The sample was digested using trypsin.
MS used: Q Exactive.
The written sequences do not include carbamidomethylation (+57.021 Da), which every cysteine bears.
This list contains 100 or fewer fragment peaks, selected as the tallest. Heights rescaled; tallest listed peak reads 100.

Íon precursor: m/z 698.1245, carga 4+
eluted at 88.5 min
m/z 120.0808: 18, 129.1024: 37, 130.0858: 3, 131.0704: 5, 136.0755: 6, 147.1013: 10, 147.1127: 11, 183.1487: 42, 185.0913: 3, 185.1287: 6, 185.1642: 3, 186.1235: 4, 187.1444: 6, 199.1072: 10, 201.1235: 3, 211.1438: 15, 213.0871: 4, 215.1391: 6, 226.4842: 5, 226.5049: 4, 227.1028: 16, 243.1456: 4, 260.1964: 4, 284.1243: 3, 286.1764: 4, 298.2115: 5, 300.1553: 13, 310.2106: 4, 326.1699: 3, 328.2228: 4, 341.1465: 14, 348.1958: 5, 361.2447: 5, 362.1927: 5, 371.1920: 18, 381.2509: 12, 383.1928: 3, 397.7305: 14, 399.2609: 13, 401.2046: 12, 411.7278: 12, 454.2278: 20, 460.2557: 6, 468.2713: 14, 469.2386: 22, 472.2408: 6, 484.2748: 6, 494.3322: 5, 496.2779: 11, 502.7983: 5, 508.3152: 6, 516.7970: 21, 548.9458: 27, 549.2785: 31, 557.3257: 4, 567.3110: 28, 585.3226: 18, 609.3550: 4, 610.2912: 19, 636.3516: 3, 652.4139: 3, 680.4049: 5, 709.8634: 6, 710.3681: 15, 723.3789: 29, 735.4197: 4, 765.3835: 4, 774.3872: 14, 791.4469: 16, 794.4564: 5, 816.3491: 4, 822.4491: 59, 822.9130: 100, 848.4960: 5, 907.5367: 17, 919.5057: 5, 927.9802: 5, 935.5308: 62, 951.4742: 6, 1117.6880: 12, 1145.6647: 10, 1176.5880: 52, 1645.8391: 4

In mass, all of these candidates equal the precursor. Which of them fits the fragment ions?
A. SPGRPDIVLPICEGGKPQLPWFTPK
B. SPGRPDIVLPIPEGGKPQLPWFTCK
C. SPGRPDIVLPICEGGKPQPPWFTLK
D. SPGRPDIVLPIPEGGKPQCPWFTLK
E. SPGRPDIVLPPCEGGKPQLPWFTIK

D. b and y ions with a match: 14 for A, 18 for B, 18 for C, 22 for D and 16 for E.

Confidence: 99%
Peaks accounted for:
imm F	120.0808
y1-H2O	129.1024
y1-NH3	130.0858
y1	147.1127
int LP-CO	183.1487
b2	185.0913
int GK	186.1235
int TL-CO	187.1444
int PE-CO	199.1072
int LP	211.1438
int PD	213.0871
int TL	215.1391
int PE	227.1028
int GGK	243.1456
y2	260.1964
int PEG	284.1243
int VLP	310.2106
int PDI	326.1699
int PEGG	341.1465
y3	361.2447
b7^2	362.1927
b8^2	411.7278
b9^2	468.2713
int PEGGK	469.2386
y4	508.3152
b10^2	516.7970
y14^3	548.9458
y14^3 M+1	549.2785
b6	610.2912
y12^2	709.8634
b7	723.3789
y13-H2O^2	765.3835
y13^2	774.3872
y6	791.4469
a8	794.4564
int PQCPWF	816.3491
b8	822.4491
y14^2	822.9130
a9	907.5367
y16^2	927.9802
b9	935.5308
y7	951.4742
b11	1145.6647
y9	1176.5880